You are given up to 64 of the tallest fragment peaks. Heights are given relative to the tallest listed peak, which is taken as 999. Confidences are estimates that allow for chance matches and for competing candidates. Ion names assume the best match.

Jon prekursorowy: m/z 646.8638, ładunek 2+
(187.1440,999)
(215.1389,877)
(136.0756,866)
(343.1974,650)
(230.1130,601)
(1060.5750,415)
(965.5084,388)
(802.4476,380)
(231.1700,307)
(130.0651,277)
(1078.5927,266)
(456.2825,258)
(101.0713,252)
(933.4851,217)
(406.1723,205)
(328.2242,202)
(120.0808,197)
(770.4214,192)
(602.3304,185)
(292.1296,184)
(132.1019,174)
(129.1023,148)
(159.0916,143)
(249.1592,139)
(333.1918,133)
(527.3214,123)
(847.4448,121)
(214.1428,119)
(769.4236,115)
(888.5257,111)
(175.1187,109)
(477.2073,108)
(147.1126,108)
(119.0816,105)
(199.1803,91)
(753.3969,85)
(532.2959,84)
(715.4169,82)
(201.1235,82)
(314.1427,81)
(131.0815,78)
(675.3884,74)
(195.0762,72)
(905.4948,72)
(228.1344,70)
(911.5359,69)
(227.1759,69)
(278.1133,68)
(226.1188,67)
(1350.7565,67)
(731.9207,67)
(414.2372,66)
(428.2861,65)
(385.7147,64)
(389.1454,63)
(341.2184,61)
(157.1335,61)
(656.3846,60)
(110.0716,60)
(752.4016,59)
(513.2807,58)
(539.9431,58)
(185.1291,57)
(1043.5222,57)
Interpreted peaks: a2 (187.1440) | b2 (215.1389) | Y immonium (136.0756) | y9-H2O (1060.5750) | y8 (965.5084) | y7 (802.4476) | y9 (1078.5927) | b3 (328.2242) | y5 (602.3304) | y1-H2O (129.1023) | W immonium (159.0916) | y2 (333.1918) | y1 (147.1126) | LL-CO internal (199.1803) | y6 (715.4169) | SL internal (201.1235) | LL internal (227.1759) | LA-CO internal (157.1335) | y4-H2O (513.2807) | LA internal (185.1291)
Potential peptides:
  TLLYSLAPTWK, almost certain, 99%
Modifications: none
Measured neutral mass: 1291.713 Da
Order not shown by the fragments: T1-L2, A7-T9

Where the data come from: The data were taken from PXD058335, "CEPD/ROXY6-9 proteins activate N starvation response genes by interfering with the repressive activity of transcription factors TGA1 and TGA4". organism=Arabidopsis thaliana. Sample details: strain: Col-0; material: root; treatment: biotin 150 µM, 1 h; extract: streptavidin pull-down of biotinylated proteins. Digestion of the proteins employed trypsin. MS instrument: Q Exactive HF. The software merged each recognised isotope cluster into one peak at charge 1.